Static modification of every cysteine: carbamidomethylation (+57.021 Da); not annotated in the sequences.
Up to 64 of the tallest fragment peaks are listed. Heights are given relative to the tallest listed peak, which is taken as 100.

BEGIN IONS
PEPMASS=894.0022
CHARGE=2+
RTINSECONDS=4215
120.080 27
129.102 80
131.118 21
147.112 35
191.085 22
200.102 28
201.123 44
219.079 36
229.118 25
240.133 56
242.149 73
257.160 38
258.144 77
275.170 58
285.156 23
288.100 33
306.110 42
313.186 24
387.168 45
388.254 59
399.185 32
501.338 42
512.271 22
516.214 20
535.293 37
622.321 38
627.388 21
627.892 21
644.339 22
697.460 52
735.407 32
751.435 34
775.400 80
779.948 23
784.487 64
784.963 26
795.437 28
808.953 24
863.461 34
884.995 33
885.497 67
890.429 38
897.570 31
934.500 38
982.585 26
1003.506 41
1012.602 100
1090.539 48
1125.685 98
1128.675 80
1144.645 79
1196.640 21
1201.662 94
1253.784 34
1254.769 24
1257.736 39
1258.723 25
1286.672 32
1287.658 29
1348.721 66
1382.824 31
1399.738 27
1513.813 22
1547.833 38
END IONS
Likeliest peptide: SMSVEKIDISPVLLQK
Confidence in the match: 0.99
Modified residues: none | Formula: C79H139N19O25S | Calculated mass: 1785.9910 Da | Error: -0.7 ppm | Share of listed intensity explained: 59% | From protein: Double-strand break repair protein MRE11 (MRE11, P49959) | Stretches of unproven order: S1-M2, P11-V12
Annotation: 147.112 y(1); 275.170 y(2); 388.254 y(3); 501.338 y(4); 697.460 y(6); 784.487 y(7); 897.570 y(8); 1012.602 y(9); 1125.685 y(10); 1253.784 y(11); 627.388 y(11)²⁺; 1382.824 y(12); 784.963 y(14)²⁺; 219.079 b(2); 306.110 b(3); 775.400 b(7); 890.429 b(8); 1003.506 b(9); 1090.539 b(10); 1286.672 b(12); 1399.738 b(13); 129.102 y(1)-H2O; 257.160 y(2)-H2O; 258.144 y(2)-NH3; 288.100 b(3)-H2O; 387.168 b(4)-H2O; 516.214 b(5)-H2O; 191.085 a(2); 884.995 precursor-H2O²⁺; 201.123 internal IS; 229.118 internal VE; 242.149 internal LQ; 627.892 y(11)²⁺+i; 885.497 precursor-H2O²⁺+i

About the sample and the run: Species: Homo sapiens. Sample conditions: extract: whole proteome; method: triplex SILAC (light/medium/heavy), basic reversed-phase fractionation, Q Exactive; silac mix: light lenalidomide 1 uM, medium lenalidomide 10 uM, heavy DMSO; fraction: 16. Cleavage enzyme: trypsin. Frag. method: HCD.